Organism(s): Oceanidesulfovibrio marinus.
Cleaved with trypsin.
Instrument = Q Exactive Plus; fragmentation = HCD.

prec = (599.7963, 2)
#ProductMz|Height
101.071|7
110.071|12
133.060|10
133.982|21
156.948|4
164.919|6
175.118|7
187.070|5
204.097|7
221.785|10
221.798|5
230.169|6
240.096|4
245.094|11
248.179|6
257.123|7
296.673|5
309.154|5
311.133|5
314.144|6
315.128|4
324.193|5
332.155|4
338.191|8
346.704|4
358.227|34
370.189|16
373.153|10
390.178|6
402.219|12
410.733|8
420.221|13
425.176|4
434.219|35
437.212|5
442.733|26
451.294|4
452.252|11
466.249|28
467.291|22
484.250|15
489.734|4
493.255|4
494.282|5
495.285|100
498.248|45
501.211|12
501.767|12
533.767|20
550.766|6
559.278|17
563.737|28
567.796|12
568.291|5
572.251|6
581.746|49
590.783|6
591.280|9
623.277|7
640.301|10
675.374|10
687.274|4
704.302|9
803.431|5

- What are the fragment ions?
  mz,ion
133.060,y1 +N
204.097,y2 +A
332.155,y3 +Q
704.302,y6 +PM[Oxidation]Q
358.227,b1 +[TMT6plex]-Q
495.285,b2 +H
370.189,b4²⁺ +PM[Oxidation]
434.219,b5²⁺ +Q
498.248,b6²⁺ +Q
533.767,b7²⁺ +A
187.070,y2-NH3
314.144,y3-H2O
315.128,y3-NH3
640.301,y6-CH4SO
687.274,y6-NH3
675.374,b4-CH4SO
803.431,b5-CH4SO
489.734,b6-NH3²⁺
467.291,a2
567.796,parent-CH4SO²⁺
590.783,parent-H2O²⁺
591.280,parent-NH3²⁺
245.094,PM[Oxidation] internal
257.123,QQ internal
373.153,PM[Oxidation]Q internal
501.211,PM[Oxidation]QQ internal
572.251,PM[Oxidation]QQA internal
101.071,imm. Q
110.071,imm. H
230.169,intact tag

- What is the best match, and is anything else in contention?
  [TMT6plex]-QHPM[Oxidation]QQAN 99%